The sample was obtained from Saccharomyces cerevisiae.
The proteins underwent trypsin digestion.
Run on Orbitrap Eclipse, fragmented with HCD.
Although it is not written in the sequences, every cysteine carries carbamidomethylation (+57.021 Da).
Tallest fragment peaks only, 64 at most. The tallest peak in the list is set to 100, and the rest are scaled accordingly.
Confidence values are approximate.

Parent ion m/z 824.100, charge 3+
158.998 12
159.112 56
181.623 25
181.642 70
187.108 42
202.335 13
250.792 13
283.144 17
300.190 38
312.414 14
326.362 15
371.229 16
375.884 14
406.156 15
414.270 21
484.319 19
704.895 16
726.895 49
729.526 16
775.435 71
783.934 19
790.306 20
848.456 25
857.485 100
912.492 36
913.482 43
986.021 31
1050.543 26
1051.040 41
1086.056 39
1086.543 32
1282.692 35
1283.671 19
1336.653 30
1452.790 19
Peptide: SVLAEFEELGIEQIHPYTPGLK
Match probability: 90%
PTMs: none; Explained intensity: 49%; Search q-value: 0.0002; Protein match: 1,3-beta-glucan synthase component GSC2 (GSC2, P40989); Residues: 1136-1157; Precursor neutral mass: 2469.278 Da; Order not fixed by the main ion series: S1-V2, F6-L9, G10-I11, E12-I14, P16-T18, G20-K22
Fragment ions:
158.998 12 [?]
159.112 56 [y3^2]
181.623 25 [?]
181.642 70 [?]
187.108 42 [b2]
202.335 13 [?]
250.792 13 [?]
283.144 17 [?]
300.190 38 [b3]
312.414 14 [?]
326.362 15 [?]
371.229 16 [b4]
375.884 14 [?]
406.156 15 [?]
414.270 21 [y4]
484.319 19 [?]
704.895 16 [?]
726.895 49 [y13^2]
729.526 16 [?]
775.435 71 [y7]
783.934 19 [?]
790.306 20 [?]
848.456 25 [?]
857.485 100 [?]
912.492 36 [y8]
913.482 43 [?]
986.021 31 [y17^2]
1050.543 26 [y18^2]
1051.040 41 [y18^2 M+1]
1086.056 39 [y19^2]
1086.543 32 [?]
1282.692 35 [y11]
1283.671 19 [?]
1336.653 30 [?]
1452.790 19 [y13]